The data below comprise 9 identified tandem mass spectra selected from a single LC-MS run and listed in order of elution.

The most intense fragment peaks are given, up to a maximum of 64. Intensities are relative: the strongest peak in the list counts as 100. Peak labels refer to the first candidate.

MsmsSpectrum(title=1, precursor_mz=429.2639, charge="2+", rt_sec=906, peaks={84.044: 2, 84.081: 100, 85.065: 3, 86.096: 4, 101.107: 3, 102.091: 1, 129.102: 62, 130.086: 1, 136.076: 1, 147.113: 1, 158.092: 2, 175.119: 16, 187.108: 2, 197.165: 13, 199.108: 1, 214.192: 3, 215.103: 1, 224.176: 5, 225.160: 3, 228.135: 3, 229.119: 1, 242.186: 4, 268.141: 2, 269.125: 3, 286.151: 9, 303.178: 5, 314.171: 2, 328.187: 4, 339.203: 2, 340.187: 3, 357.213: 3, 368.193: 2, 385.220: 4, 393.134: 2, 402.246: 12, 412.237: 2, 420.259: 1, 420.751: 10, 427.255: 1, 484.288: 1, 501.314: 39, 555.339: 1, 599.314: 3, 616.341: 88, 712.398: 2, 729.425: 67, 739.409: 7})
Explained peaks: 175.119 (y1 +R) | 303.178 (y2 +Q) | 402.246 (y3 +V) | 501.314 (y4 +V) | 616.341 (y5 +D) | 729.425 (y6 +L) | 242.186 (b2 +KL) | 357.213 (b3 +D) | 158.092 (y1-NH3) | 286.151 (y2-NH3) | 385.220 (y3-NH3) | 484.288 (y4-NH3) | 599.314 (y5-NH3) | 712.398 (y6-NH3) | 224.176 (b2-H2O) | 225.160 (b2-NH3) | 339.203 (b3-H2O) | 340.187 (b3-NH3) | 101.107 (a1) | 214.192 (a2) | 420.259 (parent-H2O^2) | 420.751 (parent-NH3^2) | 187.108 (int(DV-CO)) | 215.103 (int(DV)) | 228.135 (int(VQ)) | 229.119 (int(LD)) | 314.171 (int(DVV)) | 328.187 (int(LDV)) | 427.255 (int(LDVV)) | 84.044 (imm(Q-NH3)) | 84.081 (imm(K-NH3)) | 86.096 (imm(L/I))
Top hit: KLDVVQR (prob. 99%)
Calculated mass: 856.5131 Da; Mass error: +0.2 ppm; Intensity explained: 80%; From protein: Uncharacterized protein (KIW84_064008, A0A9D4WBJ9)

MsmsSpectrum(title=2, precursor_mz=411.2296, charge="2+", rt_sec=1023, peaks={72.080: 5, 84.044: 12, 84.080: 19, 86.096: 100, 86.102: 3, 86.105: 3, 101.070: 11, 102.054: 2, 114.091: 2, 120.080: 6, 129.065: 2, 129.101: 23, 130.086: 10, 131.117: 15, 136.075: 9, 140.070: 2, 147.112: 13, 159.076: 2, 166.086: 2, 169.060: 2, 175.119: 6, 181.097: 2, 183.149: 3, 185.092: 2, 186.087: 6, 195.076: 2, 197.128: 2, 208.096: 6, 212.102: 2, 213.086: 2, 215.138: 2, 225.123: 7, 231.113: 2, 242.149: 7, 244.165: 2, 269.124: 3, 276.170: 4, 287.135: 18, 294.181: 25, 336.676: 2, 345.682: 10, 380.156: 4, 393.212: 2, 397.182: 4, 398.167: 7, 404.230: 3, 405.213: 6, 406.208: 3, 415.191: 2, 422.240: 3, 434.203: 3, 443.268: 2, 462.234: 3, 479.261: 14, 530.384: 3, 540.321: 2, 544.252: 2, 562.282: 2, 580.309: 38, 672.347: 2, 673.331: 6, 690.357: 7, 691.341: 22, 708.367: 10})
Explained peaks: 147.112 (y1 +K) | 294.181 (y2 +F) | 422.240 (y3 +Q) | 479.261 (y4 +G) | 580.309 (y5 +T) | 708.367 (y6 +Q) | 242.149 (b2 +IQ) | 129.101 (y1-H2O) | 130.086 (y1-NH3) | 276.170 (y2-H2O) | 404.230 (y3-H2O) | 405.213 (y3-NH3) | 462.234 (y4-NH3) | 690.357 (y6-H2O) | 691.341 (y6-NH3) | 345.682 (y6-H2O^2) | 225.123 (b2-NH3) | 159.076 (int(TG)) | 186.087 (int(GQ)) | 269.124 (int(QTG-H2O)) | 287.135 (int(QTG)) | 415.191 (int(QTGQ)) | 434.203 (int(TGQF)) | 84.044 (imm(Q-NH3)) | 84.080 (imm(K-NH3)) | 86.096 (imm(L/I)) | 101.070 (imm(Q)) | 120.080 (imm(F))
Top hit: IQTGQFK (prob. 99%)
Calculated mass: 820.4443 Da; Mass error: +0.4 ppm; Intensity explained: 76%; From protein: S-adenosylmethionine carrier 1 (KIW84_065141, A0A9D5AC13)

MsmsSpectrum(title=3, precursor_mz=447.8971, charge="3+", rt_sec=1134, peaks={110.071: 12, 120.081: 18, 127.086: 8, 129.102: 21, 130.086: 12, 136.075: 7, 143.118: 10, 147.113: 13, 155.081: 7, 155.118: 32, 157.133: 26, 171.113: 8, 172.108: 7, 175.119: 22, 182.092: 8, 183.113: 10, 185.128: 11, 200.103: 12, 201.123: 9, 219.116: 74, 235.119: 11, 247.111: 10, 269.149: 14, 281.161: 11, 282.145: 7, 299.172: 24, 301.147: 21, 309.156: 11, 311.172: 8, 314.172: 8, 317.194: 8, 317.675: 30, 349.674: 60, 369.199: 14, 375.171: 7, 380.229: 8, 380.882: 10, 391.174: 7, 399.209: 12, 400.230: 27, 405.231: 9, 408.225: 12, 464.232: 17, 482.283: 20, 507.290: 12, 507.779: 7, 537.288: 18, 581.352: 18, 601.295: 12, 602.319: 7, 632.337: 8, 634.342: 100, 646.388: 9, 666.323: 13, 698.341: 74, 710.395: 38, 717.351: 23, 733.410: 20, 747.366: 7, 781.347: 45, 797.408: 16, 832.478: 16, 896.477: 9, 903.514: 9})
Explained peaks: 175.119 (y1 +R) | 317.194 (y3 +AA) | 464.232 (y4 +M(+15.99)) | 601.295 (y5 +H) | 301.147 (y5^2) | 698.341 (y6 +P) | 349.674 (y6^2) | 797.408 (y7 +V) | 399.209 (y7^2) | 896.477 (y8 +V) | 247.111 (b2 +M(+15.99)V) | 375.171 (b3 +Q) | 400.230 (y4-CH4SO) | 537.288 (y5-CH4SO) | 269.149 (y5-CH4SO^2) | 634.342 (y6-CH4SO) | 317.675 (y6-CH4SO^2) | 733.410 (y7-CH4SO) | 832.478 (y8-CH4SO) | 903.514 (y9-CH4SO) | 183.113 (b2-CH4SO) | 311.172 (b3-CH4SO) | 219.116 (a2) | 299.172 (int(VQA)) | 110.071 (imm(H))
Top hit: M(+15.99)VQAVVPHM(+15.99)AAR (prob. 99%)
Calculated mass: 1340.6693 Da; Mass error: +0.1 ppm; Intensity explained: 55%; From protein: Ketoreductase domain-containing protein (KIW84_052652, A0A9D5AHQ7)
Probable co-eluting peptide: ALEVIHGR [z=2] - 185.128 (b2) | 314.172 (b3) | 369.199 (y3) | 482.283 (y4) | 581.352 (y5) | 710.395 (y6)

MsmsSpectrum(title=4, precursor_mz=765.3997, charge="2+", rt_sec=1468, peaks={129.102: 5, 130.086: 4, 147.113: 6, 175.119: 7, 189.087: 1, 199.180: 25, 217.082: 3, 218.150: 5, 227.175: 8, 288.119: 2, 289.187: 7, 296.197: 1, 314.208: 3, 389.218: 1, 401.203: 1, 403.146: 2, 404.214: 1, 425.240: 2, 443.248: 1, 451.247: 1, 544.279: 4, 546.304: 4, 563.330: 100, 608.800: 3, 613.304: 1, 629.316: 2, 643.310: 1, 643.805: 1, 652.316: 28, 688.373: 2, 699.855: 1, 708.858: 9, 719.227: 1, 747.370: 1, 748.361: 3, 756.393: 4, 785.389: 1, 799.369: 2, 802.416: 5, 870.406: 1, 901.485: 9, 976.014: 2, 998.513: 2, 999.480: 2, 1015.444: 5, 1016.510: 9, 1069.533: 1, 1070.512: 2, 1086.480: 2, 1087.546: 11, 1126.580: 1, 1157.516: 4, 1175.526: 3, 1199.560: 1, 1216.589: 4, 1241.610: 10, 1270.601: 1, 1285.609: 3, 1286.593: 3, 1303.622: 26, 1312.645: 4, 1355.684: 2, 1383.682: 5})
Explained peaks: 147.113 (y1 +K) | 218.150 (y2 +A) | 289.187 (y3 +A) | 404.214 (y4 +D) | 688.373 (y6 +RQ) | 802.416 (y7 +N) | 901.485 (y8 +V) | 451.247 (y8^2) | 1016.510 (y9 +D) | 1087.546 (y10 +A) | 544.279 (y10^2) | 1216.589 (y11 +E) | 608.800 (y11^2) | 1303.622 (y12 +S) | 652.316 (y12^2) | 708.858 (y13^2 +I) | 227.175 (b2 +LI) | 314.208 (b3 +S) | 443.248 (b4 +E) | 629.316 (b6 +AD) | 1126.580 (b10) | 1241.610 (b11 +D) | 1312.645 (b12 +A) | 1383.682 (b13 +A) | 129.102 (y1-H2O) | 130.086 (y1-NH3) | 785.389 (y7-NH3) | 999.480 (y9-NH3) | 1069.533 (y10-H2O) | 1070.512 (y10-NH3) | 1199.560 (y11-NH3) | 1285.609 (y12-H2O) | 1286.593 (y12-NH3) | 643.310 (y12-H2O^2) | 643.805 (y12-NH3^2) | 699.855 (y13-H2O^2) | 296.197 (b3-H2O) | 425.240 (b4-H2O) | 199.180 (a2) | 1355.684 (a13) | 756.393 (parent-H2O^2) | 189.087 (int(SE-CO)) | 217.082 (int(SE)) | 288.119 (int(SEA)) | 401.203 (int(ISEA)) | 403.146 (int(SEAD))
Top hit: LISEADVNRQDAAK (prob. 99%)
Calculated mass: 1528.7845 Da; Mass error: +0.2 ppm; Intensity explained: 62%

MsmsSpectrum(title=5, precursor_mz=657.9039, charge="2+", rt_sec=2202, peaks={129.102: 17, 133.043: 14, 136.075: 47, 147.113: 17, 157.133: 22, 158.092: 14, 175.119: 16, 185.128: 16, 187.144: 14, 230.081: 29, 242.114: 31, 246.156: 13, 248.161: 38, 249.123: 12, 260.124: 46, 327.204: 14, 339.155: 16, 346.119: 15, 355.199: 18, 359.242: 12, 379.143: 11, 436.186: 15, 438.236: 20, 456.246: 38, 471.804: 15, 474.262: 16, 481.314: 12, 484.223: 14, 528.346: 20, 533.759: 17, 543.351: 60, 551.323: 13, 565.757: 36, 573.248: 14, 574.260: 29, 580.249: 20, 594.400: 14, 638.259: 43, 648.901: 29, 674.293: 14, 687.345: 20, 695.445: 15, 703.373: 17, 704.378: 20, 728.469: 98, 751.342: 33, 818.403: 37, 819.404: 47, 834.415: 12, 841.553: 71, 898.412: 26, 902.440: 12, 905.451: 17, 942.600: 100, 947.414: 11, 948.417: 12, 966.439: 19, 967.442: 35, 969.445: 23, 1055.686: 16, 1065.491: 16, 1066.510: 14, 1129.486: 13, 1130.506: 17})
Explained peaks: 147.113 (y1 +K) | 248.161 (y2 +T) | 543.351 (y5 +PVV) | 728.469 (y7 +GK) | 841.553 (y8 +I) | 942.600 (y9 +T) | 471.804 (y9^2) | 1055.686 (y10 +L) | 528.346 (y10^2) | 260.124 (b3 +TGT) | 474.262 (b5 +LT) | 129.102 (y1-H2O) | 242.114 (b3-H2O) | 355.199 (b4-H2O) | 456.246 (b5-H2O) | 648.901 (parent-H2O^2)
Top hit: TGTLTIGKPVVTK (prob. 99%)
Calculated mass: 1313.7919 Da; Mass error: +1.1 ppm; Intensity explained: 40%; From protein: Polyamine N-acetyltransferase 1 (KIW84_072501, A0A9D4VMG0)
Probable co-eluting peptide: NAC(+57.02)AFLGDGM(+15.99)SR [z=2] - 175.119 (y1) | 346.119 (b3) | 638.259 (y6) | 751.342 (y7) | 898.412 (y8) | 969.445 (y9) | 1129.486 (y10)

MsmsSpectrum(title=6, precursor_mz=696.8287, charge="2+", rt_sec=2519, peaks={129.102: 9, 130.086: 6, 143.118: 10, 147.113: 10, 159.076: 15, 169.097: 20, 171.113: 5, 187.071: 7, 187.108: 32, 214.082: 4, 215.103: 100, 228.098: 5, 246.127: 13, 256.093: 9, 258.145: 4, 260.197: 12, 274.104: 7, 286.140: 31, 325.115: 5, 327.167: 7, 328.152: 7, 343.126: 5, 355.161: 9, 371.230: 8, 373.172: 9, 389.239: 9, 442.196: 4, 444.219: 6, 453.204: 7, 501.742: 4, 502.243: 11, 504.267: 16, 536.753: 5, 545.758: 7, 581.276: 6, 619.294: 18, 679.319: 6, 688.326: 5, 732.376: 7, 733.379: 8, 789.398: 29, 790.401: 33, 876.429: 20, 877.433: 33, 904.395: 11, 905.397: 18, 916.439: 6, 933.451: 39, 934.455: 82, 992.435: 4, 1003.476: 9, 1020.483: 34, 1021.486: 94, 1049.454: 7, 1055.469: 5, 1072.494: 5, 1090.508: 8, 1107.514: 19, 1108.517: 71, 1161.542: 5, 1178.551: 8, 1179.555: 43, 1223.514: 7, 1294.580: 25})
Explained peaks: 147.113 (y1 +K) | 260.197 (y2 +L) | 389.239 (y3 +E) | 504.267 (y4 +D) | 619.294 (y5 +D) | 732.376 (y6 +L) | 789.398 (y7 +G) | 876.429 (y8 +S) | 933.451 (y9 +G) | 1020.483 (y10 +S) | 1107.514 (y11 +S) | 1178.551 (y12 +A) | 215.103 (b2 +VD) | 286.140 (b3 +A) | 373.172 (b4 +S) | 129.102 (y1-H2O) | 130.086 (y1-NH3) | 371.230 (y3-H2O) | 501.742 (y10-H2O^2) | 355.161 (b4-H2O) | 442.196 (b5-H2O) | 187.108 (a2) | 258.145 (a3) | 143.118 (int(GL-CO)) | 159.076 (int(AS)) | 171.113 (int(GL)) | 187.071 (int(DA)) | 256.093 (int(DAS-H2O)) | 274.104 (int(DAS))
Top hit: VDASSGSGLDDELK (prob. 99%)
Calculated mass: 1391.6416 Da; Mass error: +0.9 ppm; Intensity explained: 45%

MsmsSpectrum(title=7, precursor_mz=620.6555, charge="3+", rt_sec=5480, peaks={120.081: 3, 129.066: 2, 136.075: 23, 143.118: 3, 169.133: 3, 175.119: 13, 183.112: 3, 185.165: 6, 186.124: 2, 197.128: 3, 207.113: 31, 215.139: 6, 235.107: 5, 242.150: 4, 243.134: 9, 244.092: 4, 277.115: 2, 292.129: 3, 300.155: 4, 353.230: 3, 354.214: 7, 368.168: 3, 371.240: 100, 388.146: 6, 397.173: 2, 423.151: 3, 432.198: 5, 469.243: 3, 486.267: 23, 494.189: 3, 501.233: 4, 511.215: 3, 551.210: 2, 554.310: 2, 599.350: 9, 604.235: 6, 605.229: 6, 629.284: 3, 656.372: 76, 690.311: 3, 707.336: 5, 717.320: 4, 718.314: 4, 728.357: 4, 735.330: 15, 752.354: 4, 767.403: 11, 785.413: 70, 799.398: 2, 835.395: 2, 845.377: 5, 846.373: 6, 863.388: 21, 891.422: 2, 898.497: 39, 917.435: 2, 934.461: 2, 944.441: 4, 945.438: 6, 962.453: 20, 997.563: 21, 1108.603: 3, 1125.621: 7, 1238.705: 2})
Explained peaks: 175.119 (y1 +R) | 371.240 (y3 +PV) | 186.124 (y3^2) | 486.267 (y4 +D) | 599.350 (y5 +L) | 656.372 (y6 +G) | 785.413 (y7 +E) | 898.497 (y8 +L) | 997.563 (y9 +V) | 1125.621 (y10 +Q) | 1238.705 (y11 +I) | 235.107 (b2 +AY) | 292.129 (b3 +G) | 494.189 (b5 +SD) | 735.330 (b7 +QI) | 863.388 (b8 +Q) | 962.453 (b9 +V) | 353.230 (y3-H2O) | 354.214 (y3-NH3) | 469.243 (y4-NH3) | 767.403 (y7-H2O) | 1108.603 (y10-NH3) | 554.310 (y10-H2O^2) | 604.235 (b6-H2O) | 717.320 (b7-H2O) | 845.377 (b8-H2O) | 944.441 (b9-H2O) | 945.438 (b9-NH3) | 207.113 (a2) | 707.336 (a7) | 835.395 (a8) | 934.461 (a9) | 169.133 (int(PV-CO)) | 197.128 (int(PV)) | 215.139 (int(LE-CO)) | 242.150 (int(QI)) | 243.134 (int(LE)) | 244.092 (int(DQ)) | 300.155 (int(LEG)) | 388.146 (int(GSDQ)) | 423.151 (int(YGSD)) | 136.075 (imm(Y))
Top hit: AYGSDQIQVLEGLDPVR (prob. 99%)
Calculated mass: 1858.9425 Da; Mass error: +1.2 ppm; Intensity explained: 89%; From protein: DNA gyrase subunit B (KIW84_032669, A0A9D4XYK5)

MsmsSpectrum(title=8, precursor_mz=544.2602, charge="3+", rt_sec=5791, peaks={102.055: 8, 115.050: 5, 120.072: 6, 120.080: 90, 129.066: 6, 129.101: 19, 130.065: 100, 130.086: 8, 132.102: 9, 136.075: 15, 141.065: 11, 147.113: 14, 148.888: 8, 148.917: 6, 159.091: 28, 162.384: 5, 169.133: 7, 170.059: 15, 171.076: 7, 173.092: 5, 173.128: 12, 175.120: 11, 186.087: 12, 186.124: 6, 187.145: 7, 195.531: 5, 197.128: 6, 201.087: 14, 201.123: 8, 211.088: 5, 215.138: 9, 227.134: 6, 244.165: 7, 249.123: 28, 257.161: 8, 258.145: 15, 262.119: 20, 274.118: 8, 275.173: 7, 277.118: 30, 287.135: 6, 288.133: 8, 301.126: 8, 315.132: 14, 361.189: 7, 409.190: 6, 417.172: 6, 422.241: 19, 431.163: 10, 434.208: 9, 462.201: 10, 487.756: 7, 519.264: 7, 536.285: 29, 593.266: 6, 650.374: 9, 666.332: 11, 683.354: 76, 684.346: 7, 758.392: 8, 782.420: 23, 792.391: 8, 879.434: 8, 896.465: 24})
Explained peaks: 147.113 (y1 +K) | 275.173 (y2 +Q) | 422.241 (y3 +F) | 536.285 (y4 +N) | 683.354 (y5 +F) | 782.420 (y6 +V) | 896.465 (y7 +N) | 115.050 (b2 +GG) | 186.087 (b3 +A) | 315.132 (b4 +E) | 462.201 (b5 +F) | 129.101 (y1-H2O) | 130.086 (y1-NH3) | 257.161 (y2-H2O) | 258.145 (y2-NH3) | 519.264 (y4-NH3) | 666.332 (y5-NH3) | 879.434 (y7-NH3) | 287.135 (a4) | 434.208 (a5) | 129.066 (int(GA)) | 173.092 (int(AE-CO)) | 201.087 (int(AE)) | 249.123 (int(EF-CO)) | 262.119 (int(FN)) | 274.118 (int(SW)) | 277.118 (int(EF)) | 361.189 (int(NVF)) | 409.190 (int(FNF)) | 102.055 (imm(E)) | 120.080 (imm(F)) | 159.091 (imm(W))
Top hit: GGAEFSWNVFNFQK (prob. 99%)
Calculated mass: 1629.7576 Da; Mass error: +0.7 ppm; Intensity explained: 62%; From protein: Outer envelope pore protein 21, chloroplastic (OEP21, Q9SM57)

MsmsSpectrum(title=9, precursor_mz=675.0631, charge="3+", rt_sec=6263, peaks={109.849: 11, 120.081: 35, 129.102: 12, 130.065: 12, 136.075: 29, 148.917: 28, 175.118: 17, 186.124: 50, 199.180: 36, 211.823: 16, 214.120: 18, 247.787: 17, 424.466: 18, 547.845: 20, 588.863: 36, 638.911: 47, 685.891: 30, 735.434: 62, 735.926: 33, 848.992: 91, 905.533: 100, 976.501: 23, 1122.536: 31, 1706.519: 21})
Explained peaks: 175.118 (y1 +R) | 547.845 (y9^2) | 685.891 (y11^2 +EF) | 735.434 (y12^2 +V) | 848.992 (y14^2 +NI) | 905.533 (y15^2 +L) | 214.120 (b2 +NV) | 186.124 (a2) | 120.081 (imm(F))
Top hit: NVLNIVEFPPTEIILRR (prob. 90%)
Calculated mass: 2022.1626 Da; Mass error: +2.4 ppm; Intensity explained: 53%; From protein: Tyrosine/serine/threonine protein phosphatase (KIW84_041507, A0A9D4XCS0)

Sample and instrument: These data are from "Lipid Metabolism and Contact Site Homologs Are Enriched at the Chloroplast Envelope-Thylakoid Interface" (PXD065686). Source species: Lathyrus oleraceus. Pea chloroplasts were lysed, and membranes were separated on discontinuous then continuous sucrose gradients. Fractions were TCA-precipitated, gel-loaded and digested in-gel with trypsin. Peptides were run by nano-LC-MS/MS on a CSH C18 column with an Orbitrap Eclipse and searched with Mascot. Sample details: material: chloroplast membrane fraction; extract: sucrose gradient membrane fraction, in-gel tryptic digest. Digestion of the proteins employed trypsin. Instrument of acquisition: Orbitrap Eclipse.